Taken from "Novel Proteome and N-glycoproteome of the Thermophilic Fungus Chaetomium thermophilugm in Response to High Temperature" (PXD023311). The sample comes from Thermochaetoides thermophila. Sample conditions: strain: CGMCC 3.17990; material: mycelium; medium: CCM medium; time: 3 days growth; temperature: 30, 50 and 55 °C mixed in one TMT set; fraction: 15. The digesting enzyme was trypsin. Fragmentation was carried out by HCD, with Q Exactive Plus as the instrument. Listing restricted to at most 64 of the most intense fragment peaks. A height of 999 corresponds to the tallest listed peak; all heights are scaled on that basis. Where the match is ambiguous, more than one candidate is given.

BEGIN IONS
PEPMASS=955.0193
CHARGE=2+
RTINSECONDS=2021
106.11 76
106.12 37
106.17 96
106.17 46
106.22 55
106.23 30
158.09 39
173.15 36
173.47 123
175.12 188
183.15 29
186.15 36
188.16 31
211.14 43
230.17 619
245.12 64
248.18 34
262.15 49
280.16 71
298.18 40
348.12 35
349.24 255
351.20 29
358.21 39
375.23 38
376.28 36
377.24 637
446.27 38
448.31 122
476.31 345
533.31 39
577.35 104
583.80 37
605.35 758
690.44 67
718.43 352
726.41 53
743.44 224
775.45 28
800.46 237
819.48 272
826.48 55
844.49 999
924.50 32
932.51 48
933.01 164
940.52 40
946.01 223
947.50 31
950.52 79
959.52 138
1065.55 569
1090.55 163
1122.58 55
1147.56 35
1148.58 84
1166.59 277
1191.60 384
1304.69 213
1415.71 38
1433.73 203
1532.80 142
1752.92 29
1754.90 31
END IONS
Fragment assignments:
158.09: y(1)-NH3
175.12: y(1)
183.15: int PL-CO
211.14: int PL
230.17: intact tag
245.12: y(2)-NH3
262.15: y(2)
280.16: int PLS-H2O
298.18: int PLS
348.12: int TMD
349.24: a(1)
358.21: y(3)-NH3
375.23: y(3)
377.24: b(1)
446.27: y(4)
448.31: a(2)
476.31: b(2)
533.31: y(5)
577.35: a(3)
605.35: b(3)
690.44: a(4)
718.43: b(4)
726.41: y(7)-NH3
743.44: y(7)
819.48: b(5)
826.48: y(8)-H2O
844.49: y(8)
932.51: b(6)-H2O
946.01: parent-H2O++
950.52: b(6)
959.52: y(9)
1065.55: b(7)
1090.55: y(10)
1148.58: b(8)-H2O
1166.59: b(8)
1191.60: y(11)
1304.69: y(12)
1415.71: y(13)-H2O
1433.73: y(13)
1532.80: y(14)
Candidates, best first: {"[TMT6plex]-FVEITMDTPLSALSR": 0.99}
PTMs: a TMT 6/10/11-plex tag on the N-terminus | Molecular formula: C82[13C]4H142N19[15N]O26S | Calculated monoisotopic mass: 1908.0229 Da | Mass error: +0.6 ppm | Matched intensity: 85% | Source protein: Cystathionine beta-synthase (CTHT_0022050, G0S402) | Precursor neutral mass: 1908.024 Da